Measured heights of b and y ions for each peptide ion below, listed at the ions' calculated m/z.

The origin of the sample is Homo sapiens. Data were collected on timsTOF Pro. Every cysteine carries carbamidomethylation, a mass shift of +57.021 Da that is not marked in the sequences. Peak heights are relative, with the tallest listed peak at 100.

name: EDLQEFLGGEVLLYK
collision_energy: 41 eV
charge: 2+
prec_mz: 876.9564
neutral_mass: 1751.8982
moz: [1395.75, 764.46, 1267.69, 991.58, 1138.65, 878.50, 615.26, 536.34, 423.26]
h: [100.0, 98.8, 95.4, 74.7, 74.7, 72.4, 68.9, 63.2, 12.6]
annotation: ["y12", "y6", "y11", "y9", "y10", "y8", "b5", "y4", "y3"]

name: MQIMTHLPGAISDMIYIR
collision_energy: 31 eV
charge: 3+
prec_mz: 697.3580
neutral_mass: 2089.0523
moz: [597.31, 618.33, 1235.65, 897.45, 915.98, 810.42, 742.34, 505.25, 564.35, 1193.62, 695.39, 1080.53]
h: [100.0, 78.9, 65.5, 48.6, 42.3, 41.6, 39.4, 38.0, 32.4, 28.9, 27.5, 16.9]
annotation: ["b11++", "y11++", "y11", "y7", "y16++", "y6", "b6", "b9++", "y4", "b11", "y5", "b10"]

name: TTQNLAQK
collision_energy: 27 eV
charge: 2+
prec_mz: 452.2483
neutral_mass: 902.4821
moz: [346.21, 459.29, 445.20, 701.39, 573.34]
h: [100.0, 76.6, 60.6, 49.7, 45.7]
annotation: ["y3", "y4", "b4", "y6", "y5"]

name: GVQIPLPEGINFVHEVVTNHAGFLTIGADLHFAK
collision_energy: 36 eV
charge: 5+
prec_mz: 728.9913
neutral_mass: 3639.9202
moz: [858.45, 502.28, 615.36, 285.16, 799.43, 365.22, 495.29, 593.33, 1072.58, 730.39, 834.47, 971.53, 1185.66, 1389.75]
h: [100.0, 92.6, 67.6, 63.6, 59.7, 52.8, 46.0, 46.0, 43.8, 36.4, 32.4, 31.2, 24.4, 18.8]
annotation: ["y8", "y4", "y5", "b3", "y15++", "y3", "b5", "y11++", "y10", "y6", "b8", "y9", "y11", "y13"]

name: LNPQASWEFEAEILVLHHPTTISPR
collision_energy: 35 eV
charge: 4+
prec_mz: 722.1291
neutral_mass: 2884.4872
moz: [685.90, 359.20, 629.36, 806.96, 228.13, 842.48, 908.49, 742.44, 1045.55, 454.75, 1217.13, 907.00, 980.54, 524.28, 771.44, 1158.64, 1073.51, 573.34, 674.38, 579.82, 1045.06, 926.44]
h: [100.0, 75.8, 74.4, 62.8, 58.2, 51.6, 49.8, 48.4, 47.9, 43.7, 43.3, 40.5, 38.6, 38.1, 34.9, 34.9, 34.0, 32.6, 27.9, 22.8, 16.3, 8.8]
annotation: ["y12++", "y3", "y11++", "y14++", "b2", "y15++", "y8", "y13++", "y9", "y8++", "y21++", "y16++", "y17++", "b5", "y7", "y10", "b9", "y5", "y6", "y10++", "y18++", "b8"]

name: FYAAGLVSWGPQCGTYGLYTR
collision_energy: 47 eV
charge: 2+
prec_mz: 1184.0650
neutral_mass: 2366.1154
moz: [722.39, 772.40, 1645.74, 1372.63, 623.32, 930.47, 1558.71, 510.23, 1090.50, 809.42, 1052.52, 382.18, 1218.56, 609.34, 995.50, 439.23]
h: [100.0, 94.5, 92.1, 76.4, 74.8, 70.8, 68.5, 66.9, 62.2, 59.9, 59.9, 58.3, 53.6, 33.1, 17.3, 7.1]
annotation: ["b7", "y6", "y14", "y12", "b6", "y8", "y13", "b5", "y9", "b8", "b10", "b3", "y10", "y5", "b9", "y3"]

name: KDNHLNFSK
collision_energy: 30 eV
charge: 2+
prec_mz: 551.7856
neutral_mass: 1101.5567
moz: [869.43, 608.32, 495.26, 608.34, 722.36, 745.40, 974.47, 956.46]
h: [100.0, 84.5, 62.0, 52.7, 49.6, 40.3, 37.2, 36.4]
annotation: ["b7", "b5", "y4", "y5", "b6", "y6", "y8", "b8"]

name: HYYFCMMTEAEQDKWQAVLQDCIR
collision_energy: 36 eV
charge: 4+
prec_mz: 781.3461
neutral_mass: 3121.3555
moz: [930.46, 451.67, 691.32, 1111.02, 551.79, 902.33, 1110.45, 1102.57, 563.26, 830.42, 1033.37, 464.19, 903.47, 448.23, 611.26, 804.40, 974.51, 771.29]
h: [100.0, 92.4, 92.4, 70.8, 64.3, 64.3, 58.4, 45.9, 41.1, 40.0, 40.0, 38.9, 36.8, 34.1, 33.5, 33.0, 28.1, 20.0]
annotation: ["y15++", "b6++", "y5", "y18++", "y9++", "b6", "b17++", "y9", "y4", "y13++", "b7", "b3", "y7", "y3", "b4", "y6", "y8", "b5"]

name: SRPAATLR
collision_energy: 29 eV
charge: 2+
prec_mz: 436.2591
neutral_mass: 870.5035
moz: [628.38, 460.29, 697.40, 584.32, 531.32, 389.25, 483.27]
h: [100.0, 90.7, 75.2, 67.4, 65.1, 47.3, 15.5]
annotation: ["y6", "y4", "b7", "b6", "y5", "y3", "b5"]

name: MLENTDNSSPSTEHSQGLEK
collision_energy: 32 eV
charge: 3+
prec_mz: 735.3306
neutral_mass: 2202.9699
moz: [650.31, 808.36, 980.43, 858.89, 661.35, 1036.97]
h: [100.0, 85.8, 77.0, 72.6, 60.2, 60.2]
annotation: ["y12++", "y15++", "y18++", "y16++", "y6", "y19++"]

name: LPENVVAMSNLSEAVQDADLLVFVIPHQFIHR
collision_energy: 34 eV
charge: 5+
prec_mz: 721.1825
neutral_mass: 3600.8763
moz: [696.90, 1074.09, 553.30, 467.75, 1109.61, 652.37, 854.44, 809.98, 960.53, 1047.58, 647.36, 941.48, 572.33, 700.39, 312.18, 867.50, 1293.72, 1455.71, 524.30, 934.50, 1055.52, 573.83, 753.44, 723.40, 837.45]
h: [100.0, 88.4, 69.6, 68.1, 58.0, 50.7, 47.3, 43.0, 43.0, 41.6, 39.1, 39.1, 38.6, 38.6, 37.7, 34.3, 33.3, 30.4, 29.5, 28.5, 28.5, 25.6, 25.1, 5.8, 4.3]
annotation: ["y11++", "y18++", "b5", "y7++", "y19++", "b6", "b8", "y13++", "y16++", "y8", "y10++", "b9", "y4", "y5", "y2", "y14++", "y10", "b14", "y8++", "y7", "b10", "y9++", "y12++", "b7", "y6"]

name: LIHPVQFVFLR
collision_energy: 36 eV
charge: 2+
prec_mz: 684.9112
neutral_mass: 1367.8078
moz: [1005.59, 908.54, 364.23, 1081.62, 435.27, 681.41, 1142.65, 809.47, 534.34]
h: [100.0, 88.2, 64.7, 64.7, 50.4, 43.7, 40.3, 37.0, 36.1]
annotation: ["y8", "y7", "b3", "b9", "y3", "y5", "y9", "y6", "y4"]